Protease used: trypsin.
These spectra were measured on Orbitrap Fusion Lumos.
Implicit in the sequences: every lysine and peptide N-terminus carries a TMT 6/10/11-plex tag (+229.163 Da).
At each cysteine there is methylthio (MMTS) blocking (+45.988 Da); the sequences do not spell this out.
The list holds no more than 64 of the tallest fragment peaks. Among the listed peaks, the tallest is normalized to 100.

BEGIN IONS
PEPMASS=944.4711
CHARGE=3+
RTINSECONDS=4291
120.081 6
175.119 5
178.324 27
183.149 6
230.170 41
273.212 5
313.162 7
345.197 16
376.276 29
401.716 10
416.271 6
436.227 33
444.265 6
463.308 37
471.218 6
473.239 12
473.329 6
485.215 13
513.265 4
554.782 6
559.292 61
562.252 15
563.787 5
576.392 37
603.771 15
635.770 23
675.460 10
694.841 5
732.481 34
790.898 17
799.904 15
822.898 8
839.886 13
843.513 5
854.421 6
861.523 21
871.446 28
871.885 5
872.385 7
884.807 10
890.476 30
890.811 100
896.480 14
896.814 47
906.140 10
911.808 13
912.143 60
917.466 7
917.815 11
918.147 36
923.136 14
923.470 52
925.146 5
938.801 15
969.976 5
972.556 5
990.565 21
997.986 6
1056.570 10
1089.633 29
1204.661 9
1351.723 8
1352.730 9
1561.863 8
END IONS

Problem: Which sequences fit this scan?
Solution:
- DVDSRS[Phospho]PGM[Oxidation]PLFDVEEGVLSK - very likely

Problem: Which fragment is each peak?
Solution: 120.081 F immonium, 230.170 intact tag, 345.197 b1, 376.276 y1, 401.716 b5²⁺, 416.271 a2, 436.227 b6-H3PO4²⁺, 444.265 b2, 463.308 y2, 473.239 PLFD internal, 485.215 b6²⁺, 513.265 b8-H3PO4²⁺, 559.292 b3, 562.252 b8²⁺, 576.392 y3, 635.770 b9²⁺, 675.460 y4, 732.481 y5, 822.898 b13-H3PO4²⁺, 843.513 y6-H2O, 861.523 y6, 871.446 b6-H3PO4, 871.885 b13²⁺, 872.385 b13²⁺ M+1, 911.808 prec-H3PO4³⁺, 923.136 prec-CH4SO³⁺, 923.470 y15-NH3²⁺, 938.801 prec-NH3³⁺, 972.556 y7-H2O, 990.565 y7, 1089.633 y8, 1204.661 y9, 1351.723 y10, 1352.730 y10 M+1, 1561.863 y12

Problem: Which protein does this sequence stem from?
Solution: Cardiomyopathy-associated protein 5 (Cmya5, Q70KF4), residues 2825 to 2845.

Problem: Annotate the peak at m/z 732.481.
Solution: The ion y5 gives the peak at m/z 732.481; it corresponds to the last 5 residues (GVLSK), charge 1+.